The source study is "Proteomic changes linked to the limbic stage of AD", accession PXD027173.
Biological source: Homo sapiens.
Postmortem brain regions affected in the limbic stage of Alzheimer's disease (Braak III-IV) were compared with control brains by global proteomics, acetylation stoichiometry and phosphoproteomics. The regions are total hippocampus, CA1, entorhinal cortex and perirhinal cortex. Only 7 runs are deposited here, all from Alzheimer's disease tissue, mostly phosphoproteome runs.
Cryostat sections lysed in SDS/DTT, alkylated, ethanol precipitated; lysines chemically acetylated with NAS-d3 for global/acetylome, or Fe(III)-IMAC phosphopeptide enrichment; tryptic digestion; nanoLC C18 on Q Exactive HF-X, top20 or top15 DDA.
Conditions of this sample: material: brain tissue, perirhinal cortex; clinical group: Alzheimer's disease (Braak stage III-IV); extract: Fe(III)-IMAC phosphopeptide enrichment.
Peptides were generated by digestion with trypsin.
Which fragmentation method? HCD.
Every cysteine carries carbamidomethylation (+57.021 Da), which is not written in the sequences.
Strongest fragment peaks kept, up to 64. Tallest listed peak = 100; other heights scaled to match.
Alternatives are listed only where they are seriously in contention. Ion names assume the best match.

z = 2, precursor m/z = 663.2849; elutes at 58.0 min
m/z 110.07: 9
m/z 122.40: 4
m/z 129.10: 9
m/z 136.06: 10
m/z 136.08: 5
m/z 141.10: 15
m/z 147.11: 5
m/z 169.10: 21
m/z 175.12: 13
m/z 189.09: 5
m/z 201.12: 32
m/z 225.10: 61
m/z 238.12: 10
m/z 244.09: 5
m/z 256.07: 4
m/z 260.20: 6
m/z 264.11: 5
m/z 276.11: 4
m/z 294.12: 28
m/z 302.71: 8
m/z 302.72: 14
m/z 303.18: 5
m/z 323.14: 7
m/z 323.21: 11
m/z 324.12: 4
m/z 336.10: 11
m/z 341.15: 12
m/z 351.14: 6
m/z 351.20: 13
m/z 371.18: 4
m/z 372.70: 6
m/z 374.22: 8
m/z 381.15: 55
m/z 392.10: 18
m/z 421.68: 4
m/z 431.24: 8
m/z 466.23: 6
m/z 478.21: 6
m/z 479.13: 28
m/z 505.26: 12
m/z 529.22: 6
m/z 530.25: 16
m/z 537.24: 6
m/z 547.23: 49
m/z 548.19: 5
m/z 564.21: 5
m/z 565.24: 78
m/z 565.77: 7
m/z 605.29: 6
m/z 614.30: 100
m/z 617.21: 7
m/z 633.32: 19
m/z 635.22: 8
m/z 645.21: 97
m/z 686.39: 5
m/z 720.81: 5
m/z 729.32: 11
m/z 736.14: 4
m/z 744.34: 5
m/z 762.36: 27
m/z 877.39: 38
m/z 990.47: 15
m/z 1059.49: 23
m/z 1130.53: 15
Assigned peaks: 141.10: a2, 169.10: b2, 175.12: y1, 238.12: b3-H3PO4, 303.18: y3, 336.10: b3, 351.20: b4-H3PO4, 374.22: y4, 466.23: b5-H3PO4, 505.26: y5, 530.25: y11-H3PO4^2, 564.21: b5, 565.77: y12-H3PO4^2, 614.30: p-H3PO4^2, 633.32: y7, 744.34: y8-H2O, 762.36: y8, 877.39: y9, 990.47: y10, 1059.49: y11-H3PO4, 1130.53: y12-H3PO4
ID: PAS(+79.97)LDEGAMAGAR
Probability correct: 99%
Modifications: phosphorylation on S3
Chemical formula: C50H85N16O22PS
Monoisotopic mass: 1324.5483 Da
Mass error: +5.3 ppm
Explained intensity: 36%
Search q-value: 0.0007
Protein's organism: Homo sapiens
Neutral mass: 1324.555 Da